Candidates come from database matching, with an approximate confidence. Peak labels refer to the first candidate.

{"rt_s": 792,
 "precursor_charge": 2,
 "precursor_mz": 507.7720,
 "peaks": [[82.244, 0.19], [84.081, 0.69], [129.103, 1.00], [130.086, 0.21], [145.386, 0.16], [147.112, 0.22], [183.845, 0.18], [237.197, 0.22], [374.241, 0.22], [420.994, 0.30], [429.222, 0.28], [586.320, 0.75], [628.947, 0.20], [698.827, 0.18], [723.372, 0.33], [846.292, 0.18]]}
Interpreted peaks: 147.112 y1, 374.241 y3, 586.320 y5, 723.372 y6, 429.222 b3, 129.103 y1-H2O, 130.086 y1-NH3, 84.081 imm(K-NH3)
Sequence: KYHPDINK (99%)
Modified residues: none
Formula: C46H71N13O13
Theoretical neutral mass: 1013.5294 Da
Bonds covered: 4 of 7
Order taken from the database: K1-Y2, P4-D5, I6-N7

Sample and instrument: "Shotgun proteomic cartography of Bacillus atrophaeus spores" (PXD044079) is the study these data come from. Biological source: Bacillus atrophaeus ATCC 9372. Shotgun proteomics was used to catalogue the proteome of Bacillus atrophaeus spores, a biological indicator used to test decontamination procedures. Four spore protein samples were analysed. Recorded for this sample: strain: ATCC 9372; material: spores; extract: SDS-PAGE single band, trypsin digest. Enzyme: trypsin. Acquired on Q Exactive HF.